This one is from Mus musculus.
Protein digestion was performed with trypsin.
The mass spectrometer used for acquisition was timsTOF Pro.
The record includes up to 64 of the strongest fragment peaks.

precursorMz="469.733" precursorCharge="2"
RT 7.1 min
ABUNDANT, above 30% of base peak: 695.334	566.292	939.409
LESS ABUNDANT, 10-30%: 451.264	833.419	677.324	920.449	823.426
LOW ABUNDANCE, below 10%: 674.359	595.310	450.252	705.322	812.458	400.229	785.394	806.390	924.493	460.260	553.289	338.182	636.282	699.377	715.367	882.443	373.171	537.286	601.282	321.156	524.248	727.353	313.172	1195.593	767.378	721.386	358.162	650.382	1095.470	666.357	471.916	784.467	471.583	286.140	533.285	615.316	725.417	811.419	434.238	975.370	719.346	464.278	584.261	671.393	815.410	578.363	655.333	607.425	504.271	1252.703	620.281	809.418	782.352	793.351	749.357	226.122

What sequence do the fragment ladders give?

Neutral mass 937.451 Da (precursor m/z 469.733, 2+).

y ladder (C-terminus first), start = water + proton (19.018):
y2 338.182: +319.164 = a gap that may be R + Y (this step gives no order)
y3 451.264: +113.082 = L/I
y4 566.292: +115.028 = D
y5 695.334: +129.042 = E
y6 823.426: +128.092 = K
End of the y ladder to MH+: 115.03 = D

b ladder, read from the N-terminal end, beginning with a proton (1.007):
b ion 373.171: +372.164 = a gap consistent with W + W
b ion 601.282: +228.111 = a gap that may be D + L/I, or E + V, or M + P (this step gives no order)
Last b ion to whole peptide (MH+, less water): 319.17 = a gap that may be R + Y (this step gives no order)

The steps fix DKEDL[319.164], where a mass stands for residues that they leave open. Any L could be I.

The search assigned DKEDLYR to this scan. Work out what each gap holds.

Gap 319.164 -> YR (319.164)
The whole peptide comes to 937.451 Da, against 937.451 measured.

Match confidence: very strong, 99%
Annotation: 321.156 [y2-NH3+] | 338.182 [y2+] | 358.162 [int. EDL] | 373.171 [b3+] | 434.238 [y3-NH3+] | 451.264 [y3+] | 566.292 [y4+] | 584.261 [b5-NH3+] | 601.282 [b5+] | 677.324 [y5-H2O+] | 695.334 [y5+] | 823.426 [y6+]